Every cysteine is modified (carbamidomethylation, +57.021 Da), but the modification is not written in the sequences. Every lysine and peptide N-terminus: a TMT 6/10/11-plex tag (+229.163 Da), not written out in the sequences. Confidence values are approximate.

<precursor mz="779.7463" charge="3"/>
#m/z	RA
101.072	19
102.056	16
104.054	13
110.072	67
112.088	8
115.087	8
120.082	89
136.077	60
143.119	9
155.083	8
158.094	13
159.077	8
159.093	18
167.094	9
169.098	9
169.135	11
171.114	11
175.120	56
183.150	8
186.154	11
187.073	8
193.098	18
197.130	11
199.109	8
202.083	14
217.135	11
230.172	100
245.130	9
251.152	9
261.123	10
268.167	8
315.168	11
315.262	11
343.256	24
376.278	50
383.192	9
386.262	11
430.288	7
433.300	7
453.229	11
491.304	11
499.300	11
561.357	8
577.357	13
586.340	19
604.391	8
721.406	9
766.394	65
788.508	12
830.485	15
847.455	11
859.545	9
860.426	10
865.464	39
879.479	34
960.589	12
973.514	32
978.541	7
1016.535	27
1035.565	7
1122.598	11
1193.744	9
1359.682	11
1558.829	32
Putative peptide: ISFGSSGIGSAQHLALEMFR
Confidence in the match: secure, 99%
Mods: only the fixed ones; Theoretical neutral mass: 2336.2150 Da; Backbone bonds with an ion: 13 of 19; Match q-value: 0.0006; Observed mass: 2336.217 Da
What each peak is:
101.072	immonium Q
102.056	immonium E
104.054	immonium M
110.072	immonium H
112.088	immonium R-17
120.082	immonium F
143.119	int GI-28
158.094	y1-17
159.077	int SA
171.114	int GI
175.120	y1
230.172	intact tag
251.152	int HL
315.168	int SGIG
315.262	a1
343.256	b1
430.288	b2
453.229	y3
577.357	b3
721.406	b5
766.394	y6
847.455	b7-18
865.464	b7
879.479	y7
978.541	b8
1016.535	y8
1035.565	b9
1122.598	b10
1359.682	y12

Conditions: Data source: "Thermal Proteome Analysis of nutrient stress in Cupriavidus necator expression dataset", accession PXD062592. Source species: Cupriavidus necator H16. The study examines how Cupriavidus necator H16 responds to nitrogen limitation, which induces PHA bioplastic production. Cells were grown 48 h in minimal gluconate medium with full or limited ammonium. They were compared by expression proteomics and by TMT-labelled thermal proteome profiling of intact cells across a heat gradient. Sample conditions: strain: H16; material: cells. Proteins were subjected to digestion with trypsin. The data come from Q Exactive. The peak lists were processed by MaxQuant, which moves fragments of known charge to their 1+ m/z.